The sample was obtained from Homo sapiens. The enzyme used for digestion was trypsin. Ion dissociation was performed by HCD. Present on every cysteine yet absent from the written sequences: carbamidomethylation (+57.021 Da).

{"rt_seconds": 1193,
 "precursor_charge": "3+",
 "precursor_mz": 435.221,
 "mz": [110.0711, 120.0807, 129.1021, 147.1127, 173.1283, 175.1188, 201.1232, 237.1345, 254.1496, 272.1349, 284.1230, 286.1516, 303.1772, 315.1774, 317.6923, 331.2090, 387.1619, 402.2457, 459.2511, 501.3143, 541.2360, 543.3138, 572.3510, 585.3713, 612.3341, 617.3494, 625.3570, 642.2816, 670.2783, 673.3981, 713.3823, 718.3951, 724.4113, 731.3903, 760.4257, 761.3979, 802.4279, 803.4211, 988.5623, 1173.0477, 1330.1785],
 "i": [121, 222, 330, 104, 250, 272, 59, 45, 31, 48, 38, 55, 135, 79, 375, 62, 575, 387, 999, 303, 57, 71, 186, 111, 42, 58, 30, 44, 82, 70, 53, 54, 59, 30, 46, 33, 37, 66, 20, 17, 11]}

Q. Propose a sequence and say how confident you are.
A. RDDPGEFRVGR
Match confidence: very high

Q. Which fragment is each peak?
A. 175.1188 is y1, 331.2090 is y3, 317.6923 is y5++, 459.2511 is y8++, 272.1349 is b2, 387.1619 is b3, 541.2360 is b5, 670.2783 is b6, 617.3494 is y5-NH3, 802.4279 is y7-H2O, 803.4211 is y7-NH3, 642.2816 is a6, 284.1230 is int PGE, 120.0807 is imm. F